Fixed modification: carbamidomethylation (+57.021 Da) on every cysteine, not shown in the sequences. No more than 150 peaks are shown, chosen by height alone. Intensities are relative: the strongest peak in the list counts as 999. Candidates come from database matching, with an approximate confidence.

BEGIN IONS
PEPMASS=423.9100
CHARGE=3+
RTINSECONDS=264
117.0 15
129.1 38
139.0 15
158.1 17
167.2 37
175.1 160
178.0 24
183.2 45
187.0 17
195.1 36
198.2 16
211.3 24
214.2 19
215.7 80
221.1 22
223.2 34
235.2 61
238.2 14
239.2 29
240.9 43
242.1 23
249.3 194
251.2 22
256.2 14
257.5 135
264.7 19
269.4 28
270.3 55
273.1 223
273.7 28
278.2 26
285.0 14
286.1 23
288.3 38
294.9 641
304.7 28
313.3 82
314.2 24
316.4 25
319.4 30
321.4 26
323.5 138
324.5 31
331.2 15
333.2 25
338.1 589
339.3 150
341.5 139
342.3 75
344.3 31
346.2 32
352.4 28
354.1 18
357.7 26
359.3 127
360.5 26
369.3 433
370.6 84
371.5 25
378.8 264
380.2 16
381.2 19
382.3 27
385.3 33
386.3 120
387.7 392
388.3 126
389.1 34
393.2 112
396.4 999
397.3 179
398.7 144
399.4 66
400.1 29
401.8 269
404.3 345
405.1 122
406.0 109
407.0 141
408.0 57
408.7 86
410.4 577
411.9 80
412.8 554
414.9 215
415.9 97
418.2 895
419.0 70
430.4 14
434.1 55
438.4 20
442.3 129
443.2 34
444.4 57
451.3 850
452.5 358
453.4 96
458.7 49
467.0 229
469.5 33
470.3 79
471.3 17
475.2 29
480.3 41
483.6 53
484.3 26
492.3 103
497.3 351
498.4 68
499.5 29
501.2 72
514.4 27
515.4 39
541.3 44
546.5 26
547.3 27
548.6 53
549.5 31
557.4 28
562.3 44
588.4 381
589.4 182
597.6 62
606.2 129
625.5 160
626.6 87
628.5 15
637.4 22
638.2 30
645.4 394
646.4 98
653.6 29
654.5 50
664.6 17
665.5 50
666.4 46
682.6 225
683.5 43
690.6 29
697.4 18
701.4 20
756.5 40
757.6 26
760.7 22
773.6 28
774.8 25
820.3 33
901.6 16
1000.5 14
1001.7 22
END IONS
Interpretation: RLVQQGHIYR, 99%
Monoisotopic mass: 1268.7102 Da | Explained intensity: 48% | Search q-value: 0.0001 | From protein: Pseudouridylate synthase RPUSD4, mitochondrial (Tb09.160.2000, Q38FJ3) | Location: 88-97 | Taxon: Trypanosoma brucei | Precursor neutral mass: 1268.708 Da | Order not shown by the fragments: R1-L2
Annotation:
parent-H2O+++ 418.2
y3 451.3
y4++ 294.9
y2 338.1
b7++ 410.4
b3 369.3
y5 645.4
y6++ 387.7
y4 588.4
y3 iso1 452.5
b4 497.3
b8++ 467.0
b6 682.6
b4++ 249.3
y4 iso1 589.4
y1 175.1
b5 625.5
y5++ 323.5
y5 iso1 646.4
b5 iso1 626.6
b5++ 313.3
b4 iso1 498.4
b2 270.3
b6 iso1 683.5
a1 129.1

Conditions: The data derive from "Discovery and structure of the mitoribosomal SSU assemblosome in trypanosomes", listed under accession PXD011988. This one is from Trypanosoma brucei brucei TREU927. Conditions of this sample: strain: TREU927; material: affinity-purified mitoribosomal small subunit assembly intermediate. Proteolysis was carried out with trypsin. Spectra from LTQ Orbitrap Elite. Low-resolution MS/MS; allow 0.5 m/z on fragment masses.